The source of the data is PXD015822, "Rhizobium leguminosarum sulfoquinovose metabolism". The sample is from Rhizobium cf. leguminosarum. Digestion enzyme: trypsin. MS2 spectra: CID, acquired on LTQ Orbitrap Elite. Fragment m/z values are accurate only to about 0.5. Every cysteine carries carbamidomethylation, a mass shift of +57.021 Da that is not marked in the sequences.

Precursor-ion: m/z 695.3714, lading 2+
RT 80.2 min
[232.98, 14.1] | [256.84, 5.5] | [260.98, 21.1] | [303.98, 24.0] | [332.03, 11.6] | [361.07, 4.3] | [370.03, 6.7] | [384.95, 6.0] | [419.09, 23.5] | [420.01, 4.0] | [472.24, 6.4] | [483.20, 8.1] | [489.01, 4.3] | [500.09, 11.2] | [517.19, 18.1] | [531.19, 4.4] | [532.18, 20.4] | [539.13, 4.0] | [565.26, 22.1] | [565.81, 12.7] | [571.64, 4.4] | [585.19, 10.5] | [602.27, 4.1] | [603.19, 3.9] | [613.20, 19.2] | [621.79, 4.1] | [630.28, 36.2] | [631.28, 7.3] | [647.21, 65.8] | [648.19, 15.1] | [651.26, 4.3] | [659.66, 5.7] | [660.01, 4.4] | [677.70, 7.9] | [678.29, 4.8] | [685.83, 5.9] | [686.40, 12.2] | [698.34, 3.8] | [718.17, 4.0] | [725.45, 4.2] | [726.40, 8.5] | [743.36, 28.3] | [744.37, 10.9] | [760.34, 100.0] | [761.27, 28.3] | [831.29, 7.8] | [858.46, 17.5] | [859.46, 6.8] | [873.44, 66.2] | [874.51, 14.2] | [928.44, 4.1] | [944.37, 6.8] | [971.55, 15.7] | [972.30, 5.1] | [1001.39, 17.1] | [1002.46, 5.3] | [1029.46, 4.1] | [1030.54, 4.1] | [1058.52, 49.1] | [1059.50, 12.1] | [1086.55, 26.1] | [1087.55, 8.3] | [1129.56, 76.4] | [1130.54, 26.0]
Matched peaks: 419.09 is y_3 +DER; 532.18 is y_4 +I; 647.21 is y_5 +D; 760.34 is y_6 +L; 873.44 is y_7 +I; 1001.39 is y_8 +Q; 1058.52 is y_9 +G; 1129.56 is y_10 +A; 565.26 is y_10^2; 621.79 is y_11^2 +L; 260.98 is b_2 +FL; 332.03 is b_3 +A; 517.19 is b_5 +GQ; 630.28 is b_6 +I; 743.36 is b_7 +L; 858.46 is b_8 +D; 971.55 is b_9 +I; 1086.55 is b_10 +D; 500.09 is b_5-NH3; 725.45 is b_7-H2O; 726.40 is b_7-NH3; 232.98 is a_2; 361.07 is a_4; 602.27 is a_6; 303.98 is y_2 or a_3; 686.40 is parent-H2O^2; 420.01 is y_3 isotope; 631.28 is b_6 isotope; 648.19 is y_5 isotope; 744.37 is b_7 isotope; 761.27 is y_6 isotope; 859.46 is b_8 isotope; 874.51 is y_7 isotope; 1002.46 is y_8 isotope; 1059.50 is y_9 isotope; 1087.55 is b_10 isotope; 1130.54 is y_10 isotope
Hits: {"FLAGQILDIDER": 0.99}
Molecular formula: C62H100N16O20
Monoisotopic mass: 1388.7300 Da
Error: -1.2 ppm
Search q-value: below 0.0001
Observed mass: 1388.728 Da